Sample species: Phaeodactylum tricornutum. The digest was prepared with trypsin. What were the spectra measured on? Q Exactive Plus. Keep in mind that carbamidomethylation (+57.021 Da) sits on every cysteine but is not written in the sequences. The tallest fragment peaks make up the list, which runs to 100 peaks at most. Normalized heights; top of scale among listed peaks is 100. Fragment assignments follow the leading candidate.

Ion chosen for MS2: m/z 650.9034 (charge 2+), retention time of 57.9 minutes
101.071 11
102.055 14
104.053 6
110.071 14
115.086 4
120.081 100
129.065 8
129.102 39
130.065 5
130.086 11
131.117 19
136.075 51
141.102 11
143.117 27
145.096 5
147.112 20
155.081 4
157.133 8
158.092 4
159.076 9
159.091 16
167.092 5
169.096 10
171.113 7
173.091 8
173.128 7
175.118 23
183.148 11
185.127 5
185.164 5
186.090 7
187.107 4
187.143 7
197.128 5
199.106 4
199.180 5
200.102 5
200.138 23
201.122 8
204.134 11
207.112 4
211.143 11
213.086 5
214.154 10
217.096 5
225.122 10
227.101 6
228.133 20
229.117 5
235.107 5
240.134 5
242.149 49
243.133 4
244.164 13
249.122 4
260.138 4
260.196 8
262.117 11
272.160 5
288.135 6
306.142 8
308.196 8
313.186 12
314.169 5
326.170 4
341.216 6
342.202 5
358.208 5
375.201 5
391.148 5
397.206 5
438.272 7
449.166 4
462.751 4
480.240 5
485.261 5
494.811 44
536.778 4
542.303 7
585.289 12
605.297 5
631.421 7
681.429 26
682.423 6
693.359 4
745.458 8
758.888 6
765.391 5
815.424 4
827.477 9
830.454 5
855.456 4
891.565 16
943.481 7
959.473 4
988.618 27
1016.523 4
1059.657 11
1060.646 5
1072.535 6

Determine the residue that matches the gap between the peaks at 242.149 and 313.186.
Taking the difference yields 71.037, in agreement with alanine (A), residue mass 71.037.

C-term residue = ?
Lysine, symbol K.

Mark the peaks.
147.112  y_1
244.164  y_2
358.208  y_3
681.429  y_6
341.216  y_6(2+)
891.565  y_8
988.618  y_9
494.811  y_9(2+)
1059.657  y_10
242.149  b_2
313.186  b_3
129.102  y_1-H2O
130.086  y_1-NH3
225.122  b_2-NH3
214.154  a_2
308.196  internal PPL
438.272  internal PILN
101.071  imm(Q)

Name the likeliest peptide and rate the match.
1. LQAPPLPILNPK, probability 99%

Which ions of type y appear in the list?
y1, y2, y3, y6, y8, y9 and y10.